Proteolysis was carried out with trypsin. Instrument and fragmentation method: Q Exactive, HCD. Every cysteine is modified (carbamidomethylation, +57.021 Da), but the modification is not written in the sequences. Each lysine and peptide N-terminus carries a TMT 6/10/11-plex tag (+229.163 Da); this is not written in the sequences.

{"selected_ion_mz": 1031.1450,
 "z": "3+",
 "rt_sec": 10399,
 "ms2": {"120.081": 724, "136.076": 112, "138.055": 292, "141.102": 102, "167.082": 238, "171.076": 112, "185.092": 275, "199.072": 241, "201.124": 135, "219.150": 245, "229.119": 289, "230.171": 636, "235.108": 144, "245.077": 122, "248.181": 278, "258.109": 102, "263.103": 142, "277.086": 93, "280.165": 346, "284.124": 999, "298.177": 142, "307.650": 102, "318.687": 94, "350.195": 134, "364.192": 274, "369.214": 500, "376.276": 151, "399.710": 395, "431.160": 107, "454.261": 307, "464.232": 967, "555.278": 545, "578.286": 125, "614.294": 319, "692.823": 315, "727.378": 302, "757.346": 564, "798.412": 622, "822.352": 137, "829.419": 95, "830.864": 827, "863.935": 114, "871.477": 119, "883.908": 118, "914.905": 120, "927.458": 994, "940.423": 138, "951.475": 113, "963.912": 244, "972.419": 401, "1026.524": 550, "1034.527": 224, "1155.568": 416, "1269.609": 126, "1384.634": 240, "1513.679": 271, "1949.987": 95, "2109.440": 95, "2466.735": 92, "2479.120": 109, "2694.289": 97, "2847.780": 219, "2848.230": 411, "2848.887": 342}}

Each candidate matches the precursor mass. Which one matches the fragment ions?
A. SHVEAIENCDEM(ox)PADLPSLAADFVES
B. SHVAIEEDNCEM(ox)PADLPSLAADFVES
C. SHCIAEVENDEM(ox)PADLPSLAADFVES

Result: C, SHCIAEVENDEM(ox)PADLPSLAADFVES. b and y ions matched to peaks: 9 for A, 8 for B and 20 for C.

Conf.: high
Annotation:
ion	m/z
immonium F	120.081
PS-18 internal	167.082
PS internal	185.092
SL internal	201.124
EV internal	229.119
whole tag	230.171
DF-28 internal	235.108
DE internal	245.077
AAD internal	258.109
DF internal	263.103
EM(ox) internal	277.086
LPS-18 internal	280.165
PAD internal	284.124
LPS internal	298.177
b3^2	307.650
b4^2	364.192
PSLA internal	369.214
b5^2	399.710
M(ox)PAD internal	431.160
b2	454.261
b6^2	464.232
PSLAAD internal	555.278
b8^2	578.286
b3	614.294
b10^2	692.823
b4	727.378
b11^2	757.346
b5	798.412
b12-17^2	822.352
b12^2	830.864
b14^2	914.905
b6	927.458
b15-17^2	963.912
b15^2	972.419
b7	1026.524
b8	1155.568
b9	1269.609
b10	1384.634
b11	1513.679
b21-17	2479.120